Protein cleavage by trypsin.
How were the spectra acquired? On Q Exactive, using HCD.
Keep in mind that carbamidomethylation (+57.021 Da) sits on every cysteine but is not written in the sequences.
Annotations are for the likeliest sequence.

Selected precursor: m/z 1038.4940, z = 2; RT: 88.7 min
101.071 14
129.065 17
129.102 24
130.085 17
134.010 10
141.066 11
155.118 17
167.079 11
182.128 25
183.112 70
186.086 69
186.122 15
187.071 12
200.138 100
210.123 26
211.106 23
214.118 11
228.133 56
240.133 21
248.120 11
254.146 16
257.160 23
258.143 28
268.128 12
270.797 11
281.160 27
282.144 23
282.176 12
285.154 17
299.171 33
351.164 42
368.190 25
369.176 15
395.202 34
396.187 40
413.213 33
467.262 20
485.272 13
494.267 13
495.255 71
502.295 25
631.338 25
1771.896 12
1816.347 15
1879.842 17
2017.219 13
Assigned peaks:
502.295  y4
631.338  y5 +E
228.133  b2 +QV
299.171  b3 +A
413.213  b4 +N
129.102  y1-H2O
130.085  y1-NH3
257.160  y2-H2O
258.143  y2-NH3
485.272  y4-NH3
210.123  b2-H2O
211.106  b2-NH3
281.160  b3-H2O
282.144  b3-NH3
395.202  b4-H2O
396.187  b4-NH3
494.267  b5-H2O
495.255  b5-NH3
101.071  a1
200.138  a2
186.086  int AN
186.122  int NV-CO
187.071  int DA
214.118  int NV
285.154  int VAN
Candidate peptides:
#1 QVANVGDADVDTM[Oxidation]IENLQK (prob. 0.90)
Modified residues: oxidation on M13 | Formula: C85H142N24O34S | Precursor mass error: -5.1 ppm | Intensity explained: 66% | Cleavages seen: 5 of 18 | Stretches of unproven order: Q1-V2, V5-I14, N16-K19